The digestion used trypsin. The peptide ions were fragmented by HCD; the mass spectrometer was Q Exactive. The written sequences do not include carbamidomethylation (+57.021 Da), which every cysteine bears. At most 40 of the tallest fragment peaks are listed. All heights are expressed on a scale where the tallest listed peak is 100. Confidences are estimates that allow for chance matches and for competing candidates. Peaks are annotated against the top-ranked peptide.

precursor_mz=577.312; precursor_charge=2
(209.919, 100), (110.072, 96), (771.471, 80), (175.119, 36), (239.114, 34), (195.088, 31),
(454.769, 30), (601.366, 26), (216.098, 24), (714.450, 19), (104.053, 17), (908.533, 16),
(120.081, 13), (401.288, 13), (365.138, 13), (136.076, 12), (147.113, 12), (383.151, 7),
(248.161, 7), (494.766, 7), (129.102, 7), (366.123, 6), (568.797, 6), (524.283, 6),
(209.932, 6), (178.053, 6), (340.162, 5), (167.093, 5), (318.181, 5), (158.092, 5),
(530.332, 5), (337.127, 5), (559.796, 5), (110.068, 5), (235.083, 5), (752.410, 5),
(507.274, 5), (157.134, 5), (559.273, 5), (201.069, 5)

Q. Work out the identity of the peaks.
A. y1 175.12, y3 401.29, y4 530.33, y5 601.37, y6 714.45, y7 771.47, y8 908.53, y8 2+ 454.77, b3 383.15, y1-NH3 158.09, b3-H2O 365.14, b3-NH3 366.12, precursor-NH3 2+ 568.80, int. HG-CO 167.09, int. HG 195.09, imm M 104.05, imm H 110.07

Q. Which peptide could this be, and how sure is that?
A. MNHGIAELIR
Match confidence: 0.99
Could also be: nothing close